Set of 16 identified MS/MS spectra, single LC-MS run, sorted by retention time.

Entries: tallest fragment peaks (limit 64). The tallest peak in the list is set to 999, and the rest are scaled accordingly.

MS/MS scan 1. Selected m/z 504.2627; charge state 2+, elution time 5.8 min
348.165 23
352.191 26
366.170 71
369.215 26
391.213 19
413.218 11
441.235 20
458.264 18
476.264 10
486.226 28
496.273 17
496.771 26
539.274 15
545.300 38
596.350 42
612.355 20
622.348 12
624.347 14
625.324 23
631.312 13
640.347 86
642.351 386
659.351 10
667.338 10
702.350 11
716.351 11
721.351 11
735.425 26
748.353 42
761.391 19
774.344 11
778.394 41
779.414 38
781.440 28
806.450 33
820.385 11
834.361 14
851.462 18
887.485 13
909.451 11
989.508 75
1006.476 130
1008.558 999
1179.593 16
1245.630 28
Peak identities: 458.264 [y4]; 545.300 [y5 +S]; 642.351 [y6 +P]; 779.414 [y7 +H]; 366.170 [b3 +EVH]; 441.235 [y4-NH3]; 624.347 [y6-H2O]; 625.324 [y6-NH3]; 761.391 [y7-H2O]; 348.165 [b3-H2O]
Likeliest peptide: EVHPSPVSR - high

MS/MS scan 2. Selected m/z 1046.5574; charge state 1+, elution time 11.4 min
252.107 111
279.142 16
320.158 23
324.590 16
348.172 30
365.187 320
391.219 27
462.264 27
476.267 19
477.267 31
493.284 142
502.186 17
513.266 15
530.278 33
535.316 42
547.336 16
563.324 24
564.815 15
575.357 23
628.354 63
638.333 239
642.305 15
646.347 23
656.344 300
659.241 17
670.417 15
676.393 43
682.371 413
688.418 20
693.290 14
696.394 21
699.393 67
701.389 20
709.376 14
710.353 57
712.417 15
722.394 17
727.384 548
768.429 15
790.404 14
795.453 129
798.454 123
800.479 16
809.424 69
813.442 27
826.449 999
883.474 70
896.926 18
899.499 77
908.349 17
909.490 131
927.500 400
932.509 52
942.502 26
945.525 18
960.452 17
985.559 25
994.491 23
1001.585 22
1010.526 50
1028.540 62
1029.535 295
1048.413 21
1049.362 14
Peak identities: 391.219 [y4]; 682.371 [y6 +KY]; 795.453 [y7 +I]; 932.509 [y8 +H]; 252.107 [b2 +NH]; 365.187 [b3 +I]; 493.284 [b4 +K]; 656.344 [b5 +Y]; 727.384 [b6 +A]; 826.449 [b7 +V]; 927.500 [b8 +T]; 638.333 [b5-H2O]; 709.376 [b6-H2O]; 710.353 [b6-NH3]; 809.424 [b7-NH3]; 909.490 [b8-H2O]; 628.354 [a5]; 699.393 [a6]; 798.454 [a7]; 899.499 [a8]; 1028.540 [prec-H2O]; 1029.535 [prec-NH3]; 462.264 [internal-KYAV]
Likeliest peptide: NHIKYAVTT - very high

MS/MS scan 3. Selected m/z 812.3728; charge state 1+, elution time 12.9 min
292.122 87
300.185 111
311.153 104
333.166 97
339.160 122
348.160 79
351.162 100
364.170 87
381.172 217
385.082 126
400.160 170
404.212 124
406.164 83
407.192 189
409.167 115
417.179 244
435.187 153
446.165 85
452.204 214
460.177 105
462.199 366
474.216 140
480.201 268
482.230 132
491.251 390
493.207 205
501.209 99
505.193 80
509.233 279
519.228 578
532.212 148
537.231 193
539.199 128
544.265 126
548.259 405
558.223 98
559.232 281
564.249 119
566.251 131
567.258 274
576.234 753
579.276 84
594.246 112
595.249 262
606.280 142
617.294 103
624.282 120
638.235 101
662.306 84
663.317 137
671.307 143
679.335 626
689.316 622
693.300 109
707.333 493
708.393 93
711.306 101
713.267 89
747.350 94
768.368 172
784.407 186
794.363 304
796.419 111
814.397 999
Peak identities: 333.166 [y4]; 404.212 [y5 +A]; 567.258 [y6 +Y]; 624.282 [y7 +G]; 711.306 [y8 +S]; 409.167 [b4]; 480.201 [b5 +A]; 537.231 [b6 +G]; 594.246 [b7 +G]; 707.333 [b8 +L]; 606.280 [y7-H2O]; 693.300 [y8-H2O]; 462.199 [b5-H2O]; 519.228 [b6-H2O]; 576.234 [b7-H2O]; 689.316 [b8-H2O]; 381.172 [a4]; 452.204 [a5]; 509.233 [a6]; 566.251 [a7]; 679.335 [a8]; 794.363 [prec-H2O]; 292.122 [internal-GYA]
Likeliest peptide: TSGYAGGLS - very high

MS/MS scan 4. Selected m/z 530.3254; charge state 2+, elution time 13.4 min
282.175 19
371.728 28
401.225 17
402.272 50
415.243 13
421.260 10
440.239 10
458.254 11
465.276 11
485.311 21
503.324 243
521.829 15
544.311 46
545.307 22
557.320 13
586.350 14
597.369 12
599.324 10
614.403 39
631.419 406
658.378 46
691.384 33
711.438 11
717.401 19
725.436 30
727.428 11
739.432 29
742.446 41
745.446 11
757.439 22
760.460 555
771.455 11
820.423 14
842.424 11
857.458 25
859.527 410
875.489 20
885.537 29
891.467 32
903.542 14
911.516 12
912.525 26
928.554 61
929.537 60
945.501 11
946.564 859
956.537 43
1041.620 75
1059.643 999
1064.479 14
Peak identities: 402.272 [y3 +VKR]; 503.324 [y4 +T]; 631.419 [y5 +K]; 760.460 [y6 +E]; 859.527 [y7 +V]; 946.564 [y8 +S]; 557.320 [b5]; 658.378 [b6 +T]; 757.439 [b7 +V]; 885.537 [b8 +K]; 485.311 [y4-H2O]; 614.403 [y5-NH3]; 742.446 [y6-H2O]; 371.728 [y6-H2O(2+)]; 421.260 [y7-H2O(2+)]; 928.554 [y8-H2O]; 929.537 [y8-NH3]; 465.276 [y8-NH3(2+)]; 282.175 [b3-H2O]; 739.432 [b7-H2O]; 1059.643 [prec]; 458.254 [internal-VEKT]
Likeliest peptide: ISVEKTVKR - very high

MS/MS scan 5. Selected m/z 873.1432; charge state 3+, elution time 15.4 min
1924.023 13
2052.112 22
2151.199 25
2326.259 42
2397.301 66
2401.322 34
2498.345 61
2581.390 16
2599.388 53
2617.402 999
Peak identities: 1924.023 [y18]; 2052.112 [y19 +K]; 2151.199 [y20 +V]; 2401.322 [y22 +HL]; 2326.259 [b21]; 2397.301 [b22 +A]; 2498.345 [b23 +T]; 2617.402 [prec]
Likeliest peptide: TDHLVKTHTRVSVQRTQAPAVATT - high

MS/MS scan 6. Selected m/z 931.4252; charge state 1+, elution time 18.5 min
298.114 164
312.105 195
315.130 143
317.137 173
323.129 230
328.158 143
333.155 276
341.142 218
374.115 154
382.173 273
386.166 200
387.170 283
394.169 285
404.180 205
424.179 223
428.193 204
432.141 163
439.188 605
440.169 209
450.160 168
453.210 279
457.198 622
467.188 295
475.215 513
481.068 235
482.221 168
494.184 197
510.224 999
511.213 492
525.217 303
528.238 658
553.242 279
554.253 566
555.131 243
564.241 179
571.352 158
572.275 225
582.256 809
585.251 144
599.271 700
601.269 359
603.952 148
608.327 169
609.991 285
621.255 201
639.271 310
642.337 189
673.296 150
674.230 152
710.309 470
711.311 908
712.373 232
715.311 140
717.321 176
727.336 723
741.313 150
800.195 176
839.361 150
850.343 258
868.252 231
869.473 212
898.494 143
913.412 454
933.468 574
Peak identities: 333.155 [y2 +QW]; 404.180 [y3 +A]; 475.215 [y4 +A]; 315.130 [b3 +EAN]; 386.166 [b4 +A]; 457.198 [b5 +A]; 528.238 [b6 +A]; 599.271 [b7 +A]; 727.336 [b8 +Q]; 439.188 [b5-H2O]; 440.169 [b5-NH3]; 510.224 [b6-H2O]; 511.213 [b6-NH3]; 582.256 [b7-NH3]; 710.309 [b8-NH3]; 913.412 [prec-H2O]; 328.158 [internal-ANAA]
Likeliest peptide: EANAAAAQW - very high

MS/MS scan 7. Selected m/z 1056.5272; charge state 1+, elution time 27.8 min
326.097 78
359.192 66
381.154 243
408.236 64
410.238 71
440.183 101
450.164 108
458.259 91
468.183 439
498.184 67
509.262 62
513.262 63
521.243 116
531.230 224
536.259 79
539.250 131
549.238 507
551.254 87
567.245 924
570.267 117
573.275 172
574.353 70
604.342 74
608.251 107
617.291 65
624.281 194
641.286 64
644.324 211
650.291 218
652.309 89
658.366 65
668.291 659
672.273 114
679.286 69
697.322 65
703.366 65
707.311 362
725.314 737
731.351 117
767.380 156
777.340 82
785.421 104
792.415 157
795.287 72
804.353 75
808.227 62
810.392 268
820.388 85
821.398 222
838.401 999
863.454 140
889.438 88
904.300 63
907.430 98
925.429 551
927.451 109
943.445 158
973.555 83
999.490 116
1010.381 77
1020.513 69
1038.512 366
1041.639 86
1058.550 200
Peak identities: 999.490 [y10]; 381.154 [b4]; 468.183 [b5 +S]; 567.245 [b6 +V]; 668.291 [b7 +T]; 725.314 [b8 +G]; 838.401 [b9 +L]; 925.429 [b10 +S]; 658.366 [y7-H2O]; 450.164 [b5-H2O]; 549.238 [b6-H2O]; 650.291 [b7-H2O]; 707.311 [b8-H2O]; 820.388 [b9-H2O]; 907.430 [b10-H2O]; 440.183 [a5]; 539.250 [a6]; 697.322 [a8]; 810.392 [a9]; 1038.512 [prec-H2O]; 359.192 [internal-TGLS]
Likeliest peptide: GHADSVTGLSL - very high

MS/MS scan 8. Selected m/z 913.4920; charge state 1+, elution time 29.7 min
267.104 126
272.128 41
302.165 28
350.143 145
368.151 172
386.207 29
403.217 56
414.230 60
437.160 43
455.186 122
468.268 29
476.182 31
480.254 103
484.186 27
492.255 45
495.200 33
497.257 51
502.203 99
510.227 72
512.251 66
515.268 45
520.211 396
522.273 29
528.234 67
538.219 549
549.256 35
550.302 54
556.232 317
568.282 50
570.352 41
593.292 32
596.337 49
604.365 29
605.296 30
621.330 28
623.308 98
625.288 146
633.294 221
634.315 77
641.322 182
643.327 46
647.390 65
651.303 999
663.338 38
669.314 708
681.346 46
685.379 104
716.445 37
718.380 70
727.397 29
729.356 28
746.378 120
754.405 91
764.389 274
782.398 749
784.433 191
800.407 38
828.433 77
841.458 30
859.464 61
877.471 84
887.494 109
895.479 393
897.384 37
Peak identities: 647.390 [y6]; 784.433 [y7 +H]; 267.104 [b2 +EH]; 368.151 [b3 +T]; 455.186 [b4 +S]; 556.232 [b5 +T]; 669.314 [b6 +L]; 782.398 [b7 +L]; 538.219 [b5-H2O]; 651.303 [b6-H2O]; 764.389 [b7-H2O]; 528.234 [a5]; 641.322 [a6]; 754.405 [a7]; 895.479 [prec-H2O]; 302.165 [internal-STL]; 403.217 [internal-TSTL]
Likeliest peptide: EHTSTLLL - very high

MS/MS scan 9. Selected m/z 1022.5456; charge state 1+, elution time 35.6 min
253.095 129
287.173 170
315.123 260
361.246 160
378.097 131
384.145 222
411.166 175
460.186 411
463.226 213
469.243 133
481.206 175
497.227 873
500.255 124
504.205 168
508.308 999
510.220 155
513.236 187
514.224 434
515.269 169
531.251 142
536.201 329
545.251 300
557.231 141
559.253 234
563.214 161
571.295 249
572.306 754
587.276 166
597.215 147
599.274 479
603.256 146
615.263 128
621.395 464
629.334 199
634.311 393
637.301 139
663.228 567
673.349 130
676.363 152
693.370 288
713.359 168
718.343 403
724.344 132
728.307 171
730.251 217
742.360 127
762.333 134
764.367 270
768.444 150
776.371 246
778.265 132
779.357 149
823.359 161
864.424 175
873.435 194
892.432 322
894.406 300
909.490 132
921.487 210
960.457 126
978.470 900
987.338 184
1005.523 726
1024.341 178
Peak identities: 361.246 [y3 +TKL]; 508.308 [y4 +F]; 621.395 [y5 +I]; 315.123 [b3 +NEA]; 384.145 [b4-H2O]; 497.227 [b5-H2O]; 873.435 [b8-H2O]; 1005.523 [prec-NH3]
Likeliest peptide: NEASIFTKL - very high

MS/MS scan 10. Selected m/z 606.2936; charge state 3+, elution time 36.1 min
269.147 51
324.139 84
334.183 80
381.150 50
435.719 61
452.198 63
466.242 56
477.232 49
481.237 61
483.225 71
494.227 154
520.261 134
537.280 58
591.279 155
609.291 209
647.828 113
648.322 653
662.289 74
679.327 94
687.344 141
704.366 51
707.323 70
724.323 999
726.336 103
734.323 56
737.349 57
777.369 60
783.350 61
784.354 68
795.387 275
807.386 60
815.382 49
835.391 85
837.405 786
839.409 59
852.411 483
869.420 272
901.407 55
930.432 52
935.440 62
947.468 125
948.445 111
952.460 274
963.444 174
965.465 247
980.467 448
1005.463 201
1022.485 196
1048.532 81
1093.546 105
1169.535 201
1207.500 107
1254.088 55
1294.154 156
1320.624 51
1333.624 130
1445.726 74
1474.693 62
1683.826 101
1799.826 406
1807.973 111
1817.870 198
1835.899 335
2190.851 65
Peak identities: 481.237 [y4]; 609.291 [y5 +Q]; 724.323 [y6 +D]; 837.405 [y7 +L]; 965.465 [y8 +Q]; 483.225 [y8(2+)]; 1022.485 [y9 +G]; 1169.535 [y10 +F]; 334.183 [b3 +PVH]; 520.261 [b4 +W]; 648.322 [b5 +Q]; 795.387 [b6 +F]; 852.411 [b7 +G]; 980.467 [b8 +Q]; 1093.546 [b9 +L]; 737.349 [b12(2+) +DQH]; 1683.826 [b14 +PI]; 591.279 [y5-H2O]; 947.468 [y8-H2O]; 948.445 [y8-NH3]; 1005.463 [y9-NH3]; 777.369 [b6-H2O]; 835.391 [b7-NH3]; 963.444 [b8-NH3]; 952.460 [a8]; 324.139 [internal-HW]; 381.150 [internal-DQH]; 452.198 [internal-HWQ]; 494.227 [internal-LDQH]
Likeliest peptide: PVHWQFGQLDQHPID - very high

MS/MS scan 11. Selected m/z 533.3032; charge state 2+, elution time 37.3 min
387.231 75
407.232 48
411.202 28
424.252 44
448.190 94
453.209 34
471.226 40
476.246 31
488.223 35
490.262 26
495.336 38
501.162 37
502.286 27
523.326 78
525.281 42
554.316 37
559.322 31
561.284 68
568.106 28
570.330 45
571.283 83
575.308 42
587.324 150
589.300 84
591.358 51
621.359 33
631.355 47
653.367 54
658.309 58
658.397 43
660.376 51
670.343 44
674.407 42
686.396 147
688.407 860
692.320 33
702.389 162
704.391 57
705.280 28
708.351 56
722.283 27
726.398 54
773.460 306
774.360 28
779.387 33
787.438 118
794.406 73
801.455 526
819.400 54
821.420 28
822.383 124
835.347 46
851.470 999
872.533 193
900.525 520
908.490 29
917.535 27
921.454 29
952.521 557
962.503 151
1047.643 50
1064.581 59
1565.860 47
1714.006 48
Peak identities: 591.358 [y5]; 688.407 [y6 +P]; 851.470 [y7 +Y]; 952.521 [y8 +T]; 631.355 [b5]; 702.389 [b6 +A]; 801.455 [b7 +V]; 900.525 [b8 +V]; 773.460 [a7]; 872.533 [a8]; 523.326 [internal-PRAVV]
Likeliest peptide: LTYPRAVVF - very high

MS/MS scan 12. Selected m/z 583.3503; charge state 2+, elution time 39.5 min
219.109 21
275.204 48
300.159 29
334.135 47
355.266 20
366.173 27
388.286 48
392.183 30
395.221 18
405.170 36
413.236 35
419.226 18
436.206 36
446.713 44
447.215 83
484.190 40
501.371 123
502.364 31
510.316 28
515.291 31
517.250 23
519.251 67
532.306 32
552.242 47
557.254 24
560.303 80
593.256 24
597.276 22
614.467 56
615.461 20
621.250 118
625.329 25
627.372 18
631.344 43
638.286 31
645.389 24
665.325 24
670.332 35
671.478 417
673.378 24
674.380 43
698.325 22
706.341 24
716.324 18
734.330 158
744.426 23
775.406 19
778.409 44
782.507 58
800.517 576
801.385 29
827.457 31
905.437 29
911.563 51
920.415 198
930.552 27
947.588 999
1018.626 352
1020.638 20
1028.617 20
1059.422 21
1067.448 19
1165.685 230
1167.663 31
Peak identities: 275.204 [y2 +KK]; 388.286 [y3 +I]; 501.371 [y4 +L]; 614.467 [y5 +I]; 671.478 [y6 +G]; 800.517 [y7 +E]; 947.588 [y8 +F]; 1018.626 [y9 +A]; 219.109 [b2 +FA]; 366.173 [b3 +F]; 552.242 [b5 +EG]; 665.325 [b6 +I]; 778.409 [b7 +L]; 782.507 [y7-H2O]; 930.552 [y8-NH3]; 1165.685 [prec]; 300.159 [internal-EGI]; 334.135 [internal-FEG]; 355.266 [internal-LIK]; 405.170 [internal-AFEG]; 413.236 [internal-EGIL]; 447.215 [internal-FEGI]; 615.461 [y5 M+1]
Likeliest peptide: FAFEGILIKK - very high
Probable second peptide in the scan: M(ox)AQHHLWIL [z=2] - 484.190 [b4]; 621.250 [b5]; 734.330 [b6]; 920.415 [b7]

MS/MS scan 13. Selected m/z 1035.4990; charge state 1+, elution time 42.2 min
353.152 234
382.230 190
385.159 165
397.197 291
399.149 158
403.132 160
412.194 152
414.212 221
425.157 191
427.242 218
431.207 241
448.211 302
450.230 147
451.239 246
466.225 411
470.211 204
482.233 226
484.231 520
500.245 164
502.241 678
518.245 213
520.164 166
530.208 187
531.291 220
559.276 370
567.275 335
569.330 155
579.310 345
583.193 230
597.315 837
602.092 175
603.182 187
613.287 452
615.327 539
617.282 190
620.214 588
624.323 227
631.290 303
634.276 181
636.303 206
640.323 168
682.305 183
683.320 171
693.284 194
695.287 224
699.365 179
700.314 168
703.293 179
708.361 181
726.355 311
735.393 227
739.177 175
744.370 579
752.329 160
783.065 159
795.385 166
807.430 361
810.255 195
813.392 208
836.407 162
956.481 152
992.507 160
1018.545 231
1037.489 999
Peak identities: 502.241 [b5]; 615.327 [b6 +L]; 744.370 [b7 +E]; 617.282 [y5-H2O]; 484.231 [b5-H2O]; 597.315 [b6-H2O]; 726.355 [b7-H2O]; 813.392 [b8-H2O]; 431.207 [internal-STLE]
Likeliest peptide: EALSTLESW - high

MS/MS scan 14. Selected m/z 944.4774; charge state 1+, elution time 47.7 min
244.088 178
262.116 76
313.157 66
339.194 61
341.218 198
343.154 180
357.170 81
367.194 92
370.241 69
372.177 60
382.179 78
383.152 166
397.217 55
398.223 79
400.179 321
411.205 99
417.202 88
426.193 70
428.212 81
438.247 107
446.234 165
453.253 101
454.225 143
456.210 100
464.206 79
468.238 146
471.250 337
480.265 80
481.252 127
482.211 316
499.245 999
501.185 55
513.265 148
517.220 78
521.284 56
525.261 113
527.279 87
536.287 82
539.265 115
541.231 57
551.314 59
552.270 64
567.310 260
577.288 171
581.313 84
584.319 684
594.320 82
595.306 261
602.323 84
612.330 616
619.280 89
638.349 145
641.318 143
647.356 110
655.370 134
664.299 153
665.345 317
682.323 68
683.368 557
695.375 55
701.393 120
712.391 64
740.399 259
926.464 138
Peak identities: 262.116 [y2 +GW]; 446.234 [y4 +LA]; 602.323 [y6 +GV]; 701.393 [y7 +V]; 244.088 [b2 +DQ]; 343.154 [b3 +V]; 400.179 [b4 +G]; 499.245 [b5 +V]; 612.330 [b6 +L]; 683.368 [b7 +A]; 740.399 [b8 +G]; 383.152 [b4-NH3]; 482.211 [b5-NH3]; 594.320 [b6-H2O]; 595.306 [b6-NH3]; 665.345 [b7-H2O]; 471.250 [a5]; 655.370 [a7]; 712.391 [a8]; 926.464 [prec-H2O]; 341.218 [internal-GVLA]
Likeliest peptide: DQVGVLAGW - very high

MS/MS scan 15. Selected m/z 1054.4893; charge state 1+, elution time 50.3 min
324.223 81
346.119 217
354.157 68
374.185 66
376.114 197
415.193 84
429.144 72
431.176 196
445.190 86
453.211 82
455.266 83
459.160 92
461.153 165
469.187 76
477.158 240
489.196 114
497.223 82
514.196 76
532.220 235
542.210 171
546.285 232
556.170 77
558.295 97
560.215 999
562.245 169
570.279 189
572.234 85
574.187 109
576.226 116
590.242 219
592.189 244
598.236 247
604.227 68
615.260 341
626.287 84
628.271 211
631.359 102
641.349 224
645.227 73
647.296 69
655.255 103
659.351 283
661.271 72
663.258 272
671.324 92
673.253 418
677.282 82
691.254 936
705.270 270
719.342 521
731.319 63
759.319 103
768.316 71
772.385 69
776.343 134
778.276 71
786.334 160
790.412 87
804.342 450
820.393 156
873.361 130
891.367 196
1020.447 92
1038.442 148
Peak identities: 719.342 [y6]; 820.393 [y7 +T]; 546.285 [b5]; 790.412 [b7 +IM]; 415.193 [b4-H2O]; 641.349 [b6-H2O]; 772.385 [b7-H2O]
Likeliest peptide: YATPIIMDM - high

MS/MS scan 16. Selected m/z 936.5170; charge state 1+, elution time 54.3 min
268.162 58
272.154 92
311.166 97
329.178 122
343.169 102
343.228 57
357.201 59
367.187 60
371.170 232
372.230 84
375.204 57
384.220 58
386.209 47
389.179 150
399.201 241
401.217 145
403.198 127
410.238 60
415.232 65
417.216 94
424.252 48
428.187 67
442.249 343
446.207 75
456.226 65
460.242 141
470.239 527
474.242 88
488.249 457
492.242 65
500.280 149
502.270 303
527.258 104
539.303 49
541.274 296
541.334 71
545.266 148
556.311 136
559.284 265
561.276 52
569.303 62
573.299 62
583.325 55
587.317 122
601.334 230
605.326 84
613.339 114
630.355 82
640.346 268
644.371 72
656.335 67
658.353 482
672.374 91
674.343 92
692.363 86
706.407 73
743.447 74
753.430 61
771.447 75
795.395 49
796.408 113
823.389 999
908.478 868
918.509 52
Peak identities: 706.407 [y7]; 417.216 [b4]; 488.249 [b5 +A]; 601.334 [b6 +I]; 658.353 [b7 +G]; 771.447 [b8 +I]; 399.201 [b4-H2O]; 470.239 [b5-H2O]; 583.325 [b6-H2O]; 640.346 [b7-H2O]; 753.430 [b8-H2O]; 630.355 [a7]; 743.447 [a8]; 918.509 [prec-H2O]; 272.154 [internal-SAI]; 329.178 [internal-SAIG]
Likeliest peptide: MVVSAIGIF - high

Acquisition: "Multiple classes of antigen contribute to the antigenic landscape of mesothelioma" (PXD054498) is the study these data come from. Species: Homo sapiens. Pleural effusion cells lysed; HLA class I complexes immunoprecipitated with W6/32 on Protein A resin, eluted with 10% acetic acid, filtered through a 5 kDa cutoff; Evosep One Whisper 20 SPD, timsTOF Pro 2 DDA with iRT peptides. Conditions of this sample: material: pleural effusion cells; clinical group: epithelioid malignant pleural mesothelioma; extract: HLA class I peptides (W6/32 immunoprecipitation). The samples were not digested with a protease. For these measurements the instrument was Bruker Daltonics timsTOF series.